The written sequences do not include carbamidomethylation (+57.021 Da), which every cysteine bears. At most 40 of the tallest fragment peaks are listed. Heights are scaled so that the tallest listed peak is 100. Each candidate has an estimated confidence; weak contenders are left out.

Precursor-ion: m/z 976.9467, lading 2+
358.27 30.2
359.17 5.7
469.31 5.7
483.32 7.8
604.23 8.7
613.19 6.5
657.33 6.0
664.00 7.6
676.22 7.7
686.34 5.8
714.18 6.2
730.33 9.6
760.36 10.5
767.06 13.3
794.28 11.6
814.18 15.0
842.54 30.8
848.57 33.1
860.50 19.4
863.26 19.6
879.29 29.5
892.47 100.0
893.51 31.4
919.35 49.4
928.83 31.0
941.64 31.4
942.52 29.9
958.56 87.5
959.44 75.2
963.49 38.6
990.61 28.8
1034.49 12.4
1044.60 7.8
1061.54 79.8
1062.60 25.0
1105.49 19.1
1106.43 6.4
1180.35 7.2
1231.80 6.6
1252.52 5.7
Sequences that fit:
#1 VNTKEEFAAAPNDTSSGTN, probability 90%
Calculated monoisotopic mass: 1951.8759 Da
Mass error: +1.5 ppm
Explained intensity: 47%
Bond coverage: 6 of 18
Source protein: SWI/SNF chromatin-remodeling complex subunit SNF5 (SNF5, P18480)
Organism: Saccharomyces cerevisiae
Measured neutral mass: 1951.879 Da
Matched peaks:
- 848.57: b(7)
- 860.50: b(17)++
- 892.47: y(9)
- 893.51: y(9) M+1
- 919.35: b(8)
- 963.49: y(10)
- 990.61: b(9)
- 1034.49: y(11)
- 1044.60: b(10)-NH3
- 1061.54: b(10)
- 1062.60: b(10) M+1
- 1105.49: y(12)
- 1106.43: y(12) M+1
- 1252.52: y(13)

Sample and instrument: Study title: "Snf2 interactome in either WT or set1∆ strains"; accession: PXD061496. The sample originates from Saccharomyces cerevisiae. Sample details: material: Snf2-GFP affinity purification; extract: GFP nanobody pull-down, in-gel trypsin digest. The digesting enzyme was trypsin. The instrument was Orbitrap Fusion. The fragment scans are low resolution (about ±0.5 m/z).